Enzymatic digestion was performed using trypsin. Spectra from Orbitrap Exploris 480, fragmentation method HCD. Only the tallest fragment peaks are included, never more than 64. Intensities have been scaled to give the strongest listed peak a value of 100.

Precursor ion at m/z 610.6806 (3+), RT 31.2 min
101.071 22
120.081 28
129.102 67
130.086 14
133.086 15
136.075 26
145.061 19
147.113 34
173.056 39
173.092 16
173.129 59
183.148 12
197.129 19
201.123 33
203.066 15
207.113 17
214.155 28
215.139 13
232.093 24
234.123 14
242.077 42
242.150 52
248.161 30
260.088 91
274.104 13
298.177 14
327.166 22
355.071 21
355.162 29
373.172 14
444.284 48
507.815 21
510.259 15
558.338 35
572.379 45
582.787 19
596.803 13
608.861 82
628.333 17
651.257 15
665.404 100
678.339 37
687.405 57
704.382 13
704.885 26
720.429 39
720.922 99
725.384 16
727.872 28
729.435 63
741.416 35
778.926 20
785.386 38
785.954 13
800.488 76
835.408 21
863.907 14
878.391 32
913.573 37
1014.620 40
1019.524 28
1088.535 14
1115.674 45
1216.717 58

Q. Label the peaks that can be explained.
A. 147.113 is y1 | 248.161 is y2 | 444.284 is y4 | 572.379 is y5 | 687.405 is y6 | 800.488 is y7 | 913.573 is y8 | 1014.620 is y9 | 507.815 is y9(2+) | 1115.674 is y10 | 558.338 is y10(2+) | 1216.717 is y11 | 608.861 is y11(2+) | 665.404 is y12(2+) | 729.435 is y13(2+) | 173.056 is b2 | 260.088 is b3 | 373.172 is b4 | 129.102 is y1-18 | 130.086 is y1-17 | 720.429 is y13-18(2+) | 720.922 is y13-17(2+) | 242.077 is b3-18 | 355.162 is b4-18 | 145.061 is a2 | 232.093 is a3 | 173.129 is int(SL-28) | 197.129 is int(PV) | 201.123 is int(SL) | 214.155 is int(LQ-28) | 215.139 is int(IT) | 242.150 is int(LQ) | 298.177 is int(PVT) | 101.071 is imm Q

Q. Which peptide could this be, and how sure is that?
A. DGSLQITTTLLDKPVTK
Reliability: 99%

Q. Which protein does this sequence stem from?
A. Glycoside hydrolase family 16 (Celly_0436, F0R9E9, Cellulophaga lytica), residues 88 to 104.

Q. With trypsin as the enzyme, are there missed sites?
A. None were missed.

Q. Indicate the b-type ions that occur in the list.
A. b2, b3 and b4.

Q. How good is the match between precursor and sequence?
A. The m/z should be 610.6788 in theory, so the error is +2.9 ppm.